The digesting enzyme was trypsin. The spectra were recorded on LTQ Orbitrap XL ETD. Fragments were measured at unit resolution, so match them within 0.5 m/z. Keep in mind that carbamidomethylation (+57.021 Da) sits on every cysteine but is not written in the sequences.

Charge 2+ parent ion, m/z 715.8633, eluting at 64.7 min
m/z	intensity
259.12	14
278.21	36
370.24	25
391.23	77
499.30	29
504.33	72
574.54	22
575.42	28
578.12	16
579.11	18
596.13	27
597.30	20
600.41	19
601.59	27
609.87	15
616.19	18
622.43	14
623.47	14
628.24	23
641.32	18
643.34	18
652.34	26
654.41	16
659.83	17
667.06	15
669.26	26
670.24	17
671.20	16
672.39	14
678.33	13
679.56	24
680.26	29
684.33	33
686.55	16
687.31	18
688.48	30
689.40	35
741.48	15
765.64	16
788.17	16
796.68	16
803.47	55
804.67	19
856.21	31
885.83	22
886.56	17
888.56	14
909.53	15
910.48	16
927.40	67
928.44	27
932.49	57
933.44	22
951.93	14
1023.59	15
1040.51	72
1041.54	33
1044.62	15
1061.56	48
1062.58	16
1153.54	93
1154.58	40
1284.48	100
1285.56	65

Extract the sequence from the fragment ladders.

Precursor m/z 715.8633, charge 2+, neutral mass 1429.712 Da.

Start at 19.018 (water plus a proton) and follow the y series from the C-terminus:
y2 278.21: +259.19 = possibly C(+57.02) + V, or K/Q + M
y3 391.23: +113.02 = L/I
y4 504.33: +113.10 = L/I
y5 575.42: +71.09 = A
y6 689.40: +113.98 = N
y7 803.47: +114.07 = N
y8 932.49: +129.02 = E
y9 1061.56: +129.07 = E
MH+ exceeds the last y ion by 369.16, corresponding to residues left unassigned

b series, read from the N-terminus, starting from a proton (1.007):
b? 370.24: +369.23 = residues left unassigned
b? 499.30: +129.06 = E
b? 628.24: +128.94 = E
b? 927.40: +299.16 = possibly L/I + W
b? 1040.51: +113.11 = L/I
b? 1153.54: +113.03 = L/I
b? 1284.48: +130.94 = M
Step from the last b ion to MH+ less water: 128.23 = K/Q

These singly charged ions give only part of the sequence: {369.23}EENNALLM(K/Q). Any L could be I.

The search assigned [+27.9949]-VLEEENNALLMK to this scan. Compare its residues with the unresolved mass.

369.23 Da is [+27.9949]-VLE, whose residues add up to 369.190.
Calculated mass 1429.712 Da; observed 1429.712 Da.

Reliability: 0.90
Peak assignments:
m/z 278.21: y2
m/z 391.23: y3
m/z 504.33: y4
m/z 575.42: y5
m/z 689.40: y6
m/z 803.47: y7
m/z 932.49: y8
m/z 1061.56: y9
m/z 652.34: y11++
m/z 370.24: b3
m/z 499.30: b4
m/z 628.24: b5
m/z 927.40: b8
m/z 1040.51: b9
m/z 1153.54: b10
m/z 1284.48: b11
m/z 910.48: b8-NH3
m/z 928.44: b8 13C
m/z 933.44: y8 13C
m/z 1041.54: b9 13C
m/z 1062.58: y9 13C
m/z 1154.58: b10 13C
m/z 1285.56: b11 13C